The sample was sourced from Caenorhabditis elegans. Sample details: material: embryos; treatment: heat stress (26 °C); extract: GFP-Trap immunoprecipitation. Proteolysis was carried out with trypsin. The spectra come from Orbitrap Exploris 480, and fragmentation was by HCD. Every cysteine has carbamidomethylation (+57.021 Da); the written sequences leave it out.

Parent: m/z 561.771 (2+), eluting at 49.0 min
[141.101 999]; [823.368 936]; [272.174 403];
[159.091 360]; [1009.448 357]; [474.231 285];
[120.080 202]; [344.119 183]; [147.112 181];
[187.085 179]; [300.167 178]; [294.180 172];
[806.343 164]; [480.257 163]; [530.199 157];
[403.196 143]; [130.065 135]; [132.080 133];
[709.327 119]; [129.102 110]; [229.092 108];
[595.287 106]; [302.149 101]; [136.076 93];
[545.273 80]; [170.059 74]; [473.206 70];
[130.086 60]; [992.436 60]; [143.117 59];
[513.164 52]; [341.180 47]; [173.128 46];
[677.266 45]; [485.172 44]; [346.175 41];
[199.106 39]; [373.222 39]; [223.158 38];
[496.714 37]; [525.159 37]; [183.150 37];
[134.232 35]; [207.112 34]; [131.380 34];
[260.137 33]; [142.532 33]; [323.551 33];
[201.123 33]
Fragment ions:
823.368: y6
272.174: a2
159.091: imm W
1009.448: y7
120.080: imm F
344.119: internal NND
147.112: y1
300.167: b2
294.180: y2
806.343: y6-NH3
480.257: y3
530.199: internal WNND
709.327: y5
129.102: y1-H2O
229.092: internal NN
595.287: y4
130.086: y1-NH3
496.714: y7-NH3(2+)
Matches:
#1 LWNNDWFK (confidence 0.99)
Mods: none; Formula: C55H71N13O13; Explained intensity: 56%; Cleavages seen: 7 of 7; Source protein: MUTator (mut-16, O62011); Measured neutral mass: 1121.527 Da; Order not shown by the fragments: none